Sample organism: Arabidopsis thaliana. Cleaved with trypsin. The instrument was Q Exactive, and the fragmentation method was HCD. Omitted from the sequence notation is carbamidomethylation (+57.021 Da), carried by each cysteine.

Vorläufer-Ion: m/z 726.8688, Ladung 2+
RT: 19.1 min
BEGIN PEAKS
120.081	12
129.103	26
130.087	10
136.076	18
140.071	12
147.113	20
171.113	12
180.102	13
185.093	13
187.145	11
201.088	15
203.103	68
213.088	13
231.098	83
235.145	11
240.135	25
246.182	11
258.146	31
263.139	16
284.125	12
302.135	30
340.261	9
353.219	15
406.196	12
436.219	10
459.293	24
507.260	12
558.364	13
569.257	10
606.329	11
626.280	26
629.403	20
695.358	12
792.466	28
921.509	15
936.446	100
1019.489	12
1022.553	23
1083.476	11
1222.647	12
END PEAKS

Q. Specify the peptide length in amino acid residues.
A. 13 residues in total.

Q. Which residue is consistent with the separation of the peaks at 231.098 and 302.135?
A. The step is 71.037; alanine (A) has residue mass 71.037 and matches it.

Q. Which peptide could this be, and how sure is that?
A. TEAETEYAVNVVK (confidence 99%)

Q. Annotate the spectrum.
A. 129.103: y1-H2O; 130.087: y1-NH3; 136.076: immonium Y; 147.113: y1; 171.113: internal AV; 201.088: internal EA; 203.103: a2; 213.088: b2-H2O; 231.098: b2; 246.182: y2; 284.125: b3-H2O; 302.135: b3; 459.293: y4; 558.364: y5; 629.403: y6; 792.466: y7; 921.509: y8; 1022.553: y9; 1222.647: y11

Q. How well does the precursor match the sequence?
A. The m/z should be 726.8645 in theory, so the error is +6.0 ppm.

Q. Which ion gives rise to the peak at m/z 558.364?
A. Assignment for m/z 558.364: y5, i.e. the last 5 residues (VNVVK), charge 1+.